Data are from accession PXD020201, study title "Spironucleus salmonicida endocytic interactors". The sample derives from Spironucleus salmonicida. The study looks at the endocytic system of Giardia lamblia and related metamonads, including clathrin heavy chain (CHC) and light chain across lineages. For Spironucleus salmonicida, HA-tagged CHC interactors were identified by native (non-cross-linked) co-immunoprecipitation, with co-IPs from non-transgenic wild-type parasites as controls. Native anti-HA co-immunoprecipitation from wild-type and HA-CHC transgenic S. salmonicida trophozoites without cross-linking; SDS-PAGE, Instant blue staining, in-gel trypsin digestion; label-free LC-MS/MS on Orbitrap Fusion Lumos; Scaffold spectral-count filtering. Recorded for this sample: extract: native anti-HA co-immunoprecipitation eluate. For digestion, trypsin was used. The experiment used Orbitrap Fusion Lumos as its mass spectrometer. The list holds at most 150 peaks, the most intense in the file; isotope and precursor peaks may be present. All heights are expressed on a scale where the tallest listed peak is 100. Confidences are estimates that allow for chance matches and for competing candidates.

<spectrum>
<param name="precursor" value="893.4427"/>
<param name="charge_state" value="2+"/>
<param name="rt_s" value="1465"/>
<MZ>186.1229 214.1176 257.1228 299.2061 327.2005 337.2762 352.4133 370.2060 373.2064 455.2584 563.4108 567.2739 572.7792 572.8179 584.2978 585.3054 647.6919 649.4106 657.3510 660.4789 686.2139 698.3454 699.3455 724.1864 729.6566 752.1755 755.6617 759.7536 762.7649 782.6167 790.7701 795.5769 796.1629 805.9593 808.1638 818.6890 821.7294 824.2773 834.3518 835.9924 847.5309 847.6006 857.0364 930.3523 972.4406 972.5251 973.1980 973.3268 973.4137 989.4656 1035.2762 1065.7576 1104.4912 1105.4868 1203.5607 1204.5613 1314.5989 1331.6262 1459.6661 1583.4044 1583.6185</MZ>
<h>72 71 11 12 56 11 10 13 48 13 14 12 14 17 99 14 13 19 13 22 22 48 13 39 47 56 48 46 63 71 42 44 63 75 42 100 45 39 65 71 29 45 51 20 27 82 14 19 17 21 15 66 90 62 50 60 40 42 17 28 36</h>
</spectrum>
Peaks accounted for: 373.2064 y3 +PEK, 584.2978 y5 +PN, 698.3454 y6 +N, 989.4656 y8 +QY, 1104.4912 y9 +D, 1203.5607 y10 +V, 1331.6262 y11 +Q, 1459.6661 y12 +Q, 214.1176 b2 +NV, 327.2005 b3 +L, 455.2584 b4 +Q, 567.2739 y5-17, 972.4406 y8-17, 1314.5989 y11-17, 186.1229 a2, 299.2061 a3, 370.2060 internal LQQ, 585.3054 y5 isotope, 699.3455 y6 isotope, 1105.4868 y9 isotope, 1204.5613 y10 isotope
Putative IDs:
- NVLQQVDQYNPNPEK: confident, 99%
Chemical formula: C77H120N22O27; Mass error: +0.9 ppm; Explained intensity: 36%; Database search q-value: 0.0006; Protein: SNF2 family chromodomain helicase-DNA-binding protein (SS50377_12970, V6M1F1); Protein positions: 140-154; Measured neutral mass: 1784.871 Da